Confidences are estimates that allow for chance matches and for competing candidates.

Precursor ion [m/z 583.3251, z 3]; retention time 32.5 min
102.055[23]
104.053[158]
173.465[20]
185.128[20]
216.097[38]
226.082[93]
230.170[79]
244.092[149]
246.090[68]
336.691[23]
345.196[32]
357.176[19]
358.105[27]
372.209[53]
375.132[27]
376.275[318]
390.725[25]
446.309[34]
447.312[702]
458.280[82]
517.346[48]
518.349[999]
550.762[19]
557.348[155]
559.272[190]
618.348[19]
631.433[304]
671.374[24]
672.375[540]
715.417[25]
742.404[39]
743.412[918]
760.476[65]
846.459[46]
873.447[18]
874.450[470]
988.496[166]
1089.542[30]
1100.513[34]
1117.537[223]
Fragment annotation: 376.275 = y1 +K[TMT6plex]; 447.312 = y2 +A; 518.349 = y3 +A; 631.433 = y4 +L; 760.476 = y5 +E; 345.196 = b1 +[TMT6plex]-D; 458.280 = b2 +L; 557.348 = b3 +V; 672.375 = b4 +D; 743.412 = b5 +A; 874.450 = b6 +M; 988.496 = b7 +N; 1117.537 = b8 +E; 1100.513 = b8-NH3; 715.417 = a5; 846.459 = a6; 1089.542 = a8; 185.128 = internal LA; 216.097 = internal NE-CO; 226.082 = internal NE-H2O; 244.092 = internal NE; 246.090 = internal MN; 357.176 = internal NEL; 375.132 = internal MNE; 102.055 = immonium E; 104.053 = immonium M; 230.170 = whole tag
Plausible peptides:
* [TMT6plex]-DLVDAMNELAAK[TMT6plex], probability 0.99
Modified residues: a TMT 6/10/11-plex tag on the N-terminus and a TMT 6/10/11-plex tag on K12
Chemical formula: C70[13C]8H132N16[15N]2O24S
Theoretical neutral mass: 1746.9592 Da
Explained intensity: 91%
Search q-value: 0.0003
Source protein: FAD-dependent oxidoreductase 2 FAD-binding domain-containing protein (CTHT_0020680, G0S3E1)
Species: Chaetomium thermophilum
Neutral mass: 1746.953 Da

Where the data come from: The sample was obtained from Thermochaetoides thermophila. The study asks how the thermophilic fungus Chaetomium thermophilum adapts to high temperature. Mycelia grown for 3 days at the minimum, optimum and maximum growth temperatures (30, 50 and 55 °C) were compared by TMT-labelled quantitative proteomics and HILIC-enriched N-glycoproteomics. Experimental condition: strain: CGMCC 3.17990; material: mycelium; medium: CCM medium; time: 3 days growth; temperature: 30, 50 and 55 °C mixed in one TMT set; fraction: 1. Protein digestion was performed with trypsin. The measurements used Q Exactive Plus as the mass spectrometer and HCD for fragmentation.